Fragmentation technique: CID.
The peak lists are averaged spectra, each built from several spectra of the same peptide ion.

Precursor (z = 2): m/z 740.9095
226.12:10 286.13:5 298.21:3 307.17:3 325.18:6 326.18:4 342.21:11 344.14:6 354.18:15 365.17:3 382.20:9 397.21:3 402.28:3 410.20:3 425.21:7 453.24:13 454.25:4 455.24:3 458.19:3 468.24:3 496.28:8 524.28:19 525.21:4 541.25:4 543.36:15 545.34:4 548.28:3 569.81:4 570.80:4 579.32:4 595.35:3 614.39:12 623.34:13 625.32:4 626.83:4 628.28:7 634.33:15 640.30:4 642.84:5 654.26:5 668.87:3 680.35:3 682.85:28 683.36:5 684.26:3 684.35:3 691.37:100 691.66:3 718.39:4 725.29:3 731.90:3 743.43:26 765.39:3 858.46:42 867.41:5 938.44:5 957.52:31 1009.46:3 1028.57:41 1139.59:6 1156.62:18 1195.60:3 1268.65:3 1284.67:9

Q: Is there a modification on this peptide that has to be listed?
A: Modifications to report: none.

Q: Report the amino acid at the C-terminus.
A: Residue: arginine (R).

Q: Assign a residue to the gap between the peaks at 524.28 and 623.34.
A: The step is 99.06; valine (V) has residue mass 99.07 and matches it.

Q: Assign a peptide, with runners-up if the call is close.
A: VPQQAVDEAAALLR (99%)

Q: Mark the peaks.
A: 691.37 [y13++] | 858.46 [y8] | 1028.57 [y10] | 957.52 [y9] | 682.85 [y13-NH3++] | 743.43 [y7] | 524.28 [b5] | 1156.62 [y11] | 634.33 [y12-NH3++] | 354.18 [internal PQQ] | 543.36 [y5] | 623.34 [b6] | 453.24 [b4] | 614.39 [y6] | 226.12 [internal PQ] | 1284.67 [y12] | 496.28 [a5] | 425.21 [internal PQQA] | 325.18 [b3] | 1139.59 [y11-NH3] | 344.14 [internal VDE] | 867.41 [b8] | 642.84 [y12++] | 683.36 [y13-NH3++ M+1] | 938.44 [b9] | 286.13 [internal AVD] | 569.81 [y11-H2O++] | 454.25 [b4 M+1] | 298.21 [internal ALL] | 595.35 [a6] | 307.17 [b3-H2O] | 731.90 [parent-H2O++]

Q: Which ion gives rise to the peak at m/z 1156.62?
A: m/z 1156.62: y11, the last 11 residues (QAVDEAAALLR), charge 1+.

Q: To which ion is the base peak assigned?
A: Peak at m/z 691.37, assigned y13++: the last 13 residues (PQQAVDEAAALLR), charge 2+.

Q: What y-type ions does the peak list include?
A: y5, y6, y7, y8, y9, y10, y11, y12 and y13.